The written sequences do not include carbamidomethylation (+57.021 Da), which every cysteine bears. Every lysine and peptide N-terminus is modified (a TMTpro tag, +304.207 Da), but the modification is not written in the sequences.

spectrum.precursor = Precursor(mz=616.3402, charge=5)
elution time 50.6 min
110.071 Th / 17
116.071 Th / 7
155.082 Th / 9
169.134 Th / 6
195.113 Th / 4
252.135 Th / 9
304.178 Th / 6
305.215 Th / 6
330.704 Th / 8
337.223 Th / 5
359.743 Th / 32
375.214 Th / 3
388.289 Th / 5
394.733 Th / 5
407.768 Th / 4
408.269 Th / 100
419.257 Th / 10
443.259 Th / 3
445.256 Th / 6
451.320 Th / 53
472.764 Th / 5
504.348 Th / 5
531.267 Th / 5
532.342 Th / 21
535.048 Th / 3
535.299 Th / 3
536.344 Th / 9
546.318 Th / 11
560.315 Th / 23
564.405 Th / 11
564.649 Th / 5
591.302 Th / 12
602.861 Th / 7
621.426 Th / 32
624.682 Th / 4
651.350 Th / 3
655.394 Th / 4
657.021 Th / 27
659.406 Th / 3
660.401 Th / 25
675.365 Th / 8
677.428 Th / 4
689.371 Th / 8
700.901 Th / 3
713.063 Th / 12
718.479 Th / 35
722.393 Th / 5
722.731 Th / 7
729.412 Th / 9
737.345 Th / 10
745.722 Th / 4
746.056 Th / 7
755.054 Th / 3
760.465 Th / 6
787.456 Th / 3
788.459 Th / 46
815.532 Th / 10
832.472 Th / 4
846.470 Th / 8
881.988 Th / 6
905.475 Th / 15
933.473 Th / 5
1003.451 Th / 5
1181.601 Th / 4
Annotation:
- y1+ +K, 451.32
- y2+ +I, 564.41
- y3+ +G, 621.43
- y4+ +P, 718.48
- y4++, 359.74
- y5+ +P, 815.53
- y5++, 408.27
- b2+ +GG, 419.26
- b3+ +L, 532.34
- b4+ +Q, 660.40
- b5+ +Q, 788.46
- b8++ +PPH, 560.32
- b11++ +LPA, 700.90
- b12++ +G, 729.41
- b14++ +PH, 846.47
- b14+++, 564.65
- b15++ +A, 881.99
- b19+++, 755.05
- a3+, 504.35
- a5+, 760.47
- internal GP, 155.08
- internal PP, 195.11
- internal PPG, 252.14
- internal PPHL, 445.26
- internal PAGPHA, 531.27
- immonium H, 110.07
- tag ion, 305.22
What it could be: {"GGLQQPPHLPAGPHAHS(+79.97)PVPPGIK": 0.99}
PTMs: phosphorylation on S17 | Calculated mass: 3076.6621 Da | Cleavages seen: 14 of 23 | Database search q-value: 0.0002 | Source protein: RNA-binding protein 33 (RBM33, Q96EV2) | Taxon: Homo sapiens

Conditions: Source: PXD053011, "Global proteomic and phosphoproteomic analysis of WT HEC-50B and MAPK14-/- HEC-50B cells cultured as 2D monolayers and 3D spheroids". This one is from Homo sapiens. Sample details: strain: HEC-50B; material: cells; time: 12 days culture; extract: phosphopeptides (Fe-NTA enrichment); mixed conditions: wild type and MAPK14 knockout, 2D monolayer and 3D spheroid; fraction: 3. The digest was prepared with trypsin. Mass spectrometer Orbitrap Exploris 480, fragmentation HCD.